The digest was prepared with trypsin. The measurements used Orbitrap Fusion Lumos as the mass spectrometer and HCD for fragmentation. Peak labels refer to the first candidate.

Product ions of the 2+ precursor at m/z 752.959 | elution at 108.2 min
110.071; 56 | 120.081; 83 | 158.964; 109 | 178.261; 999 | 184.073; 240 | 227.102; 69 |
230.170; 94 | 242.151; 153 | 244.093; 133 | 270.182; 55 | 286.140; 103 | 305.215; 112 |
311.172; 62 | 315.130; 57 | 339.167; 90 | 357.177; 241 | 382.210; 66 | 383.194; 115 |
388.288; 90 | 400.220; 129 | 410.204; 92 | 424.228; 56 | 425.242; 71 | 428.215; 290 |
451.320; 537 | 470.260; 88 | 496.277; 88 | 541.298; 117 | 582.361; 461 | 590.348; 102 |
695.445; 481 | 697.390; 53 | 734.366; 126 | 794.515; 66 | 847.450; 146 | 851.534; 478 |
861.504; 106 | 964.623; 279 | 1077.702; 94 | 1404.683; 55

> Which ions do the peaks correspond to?
ion	m/z
y_1	451.320
y_2	582.361
y_3	695.445
y_4	794.515
y_5	851.534
y_6	964.623
y_7	1077.702
b_3	244.093
b_4	357.177
b_5	428.215
b_6	541.298
b_4-H2O	339.167
b_5-H2O	410.204
a_5	400.220
GLA internal	242.151
LGV internal	270.182
DGL internal	286.140
intact tag	305.215

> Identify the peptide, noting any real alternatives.
ADGLAILGVLMK[+304.2071]
Posterior probability: 99%

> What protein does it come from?
Carbonic anhydrase 1 (Ca1, P13634), residues 139 to 150 (not unique: other genes encoding it, 1).

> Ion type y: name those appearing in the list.
y1, y2, y3, y4, y5, y6 and y7.

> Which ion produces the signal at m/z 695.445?
The signal at m/z 695.445 corresponds to y_3, namely the last 3 residues (LMK), charge 1+.